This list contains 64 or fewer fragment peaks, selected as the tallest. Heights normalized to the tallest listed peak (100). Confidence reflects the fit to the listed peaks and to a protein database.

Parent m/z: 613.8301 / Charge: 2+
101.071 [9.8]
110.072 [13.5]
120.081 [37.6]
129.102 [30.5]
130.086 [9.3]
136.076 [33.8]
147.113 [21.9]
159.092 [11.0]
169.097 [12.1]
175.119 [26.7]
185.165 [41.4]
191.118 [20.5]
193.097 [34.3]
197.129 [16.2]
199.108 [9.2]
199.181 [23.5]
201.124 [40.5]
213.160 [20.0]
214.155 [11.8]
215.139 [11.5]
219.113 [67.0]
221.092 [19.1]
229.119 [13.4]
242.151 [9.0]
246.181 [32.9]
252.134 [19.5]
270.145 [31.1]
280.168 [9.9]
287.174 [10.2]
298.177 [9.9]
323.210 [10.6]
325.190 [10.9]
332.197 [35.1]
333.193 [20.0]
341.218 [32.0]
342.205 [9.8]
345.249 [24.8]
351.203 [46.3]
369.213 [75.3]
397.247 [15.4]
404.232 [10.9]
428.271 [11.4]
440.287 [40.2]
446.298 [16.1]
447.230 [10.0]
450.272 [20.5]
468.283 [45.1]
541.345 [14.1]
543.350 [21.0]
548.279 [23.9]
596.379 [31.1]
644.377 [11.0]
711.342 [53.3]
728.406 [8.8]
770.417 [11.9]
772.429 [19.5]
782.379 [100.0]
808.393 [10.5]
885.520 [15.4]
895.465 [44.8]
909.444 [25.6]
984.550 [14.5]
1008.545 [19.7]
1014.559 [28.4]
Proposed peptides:
  FALIAYTSQGR: 99%
Theoretical neutral mass: 1225.6455 Da; Bonds covered: 7 of 10; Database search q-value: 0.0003; Protein: Valine--tRNA ligase (DPMN_092184, A0A9D4R1F4); Observed mass: 1225.646 Da
Fragment assignments: y7 = 782.379, b2 = 219.113, y6 = 711.342, y8 = 895.465, imm F = 120.081, b3 = 332.197, imm Y = 136.076, y1 = 175.119, y5 = 548.279, a2 = 191.118, y9 = 1008.545, y4 = 447.230, imm Q = 101.071
Probably mixed in: LVELQENLIR (2+), giving b2 = 213.160, b3 = 342.205, y5 = 644.377, y6 = 772.429, y7 = 885.520, y8 = 1014.559

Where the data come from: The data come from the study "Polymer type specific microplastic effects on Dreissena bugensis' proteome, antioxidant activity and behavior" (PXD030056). Origin (species): Dreissena rostriformis bugensis. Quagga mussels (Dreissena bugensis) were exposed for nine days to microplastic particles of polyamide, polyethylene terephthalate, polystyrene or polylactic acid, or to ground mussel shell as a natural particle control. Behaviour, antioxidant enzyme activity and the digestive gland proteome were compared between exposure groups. Recorded for this sample: material: digestive gland. For digestion, trypsin was used. The measurements were made on Q Exactive HF-X.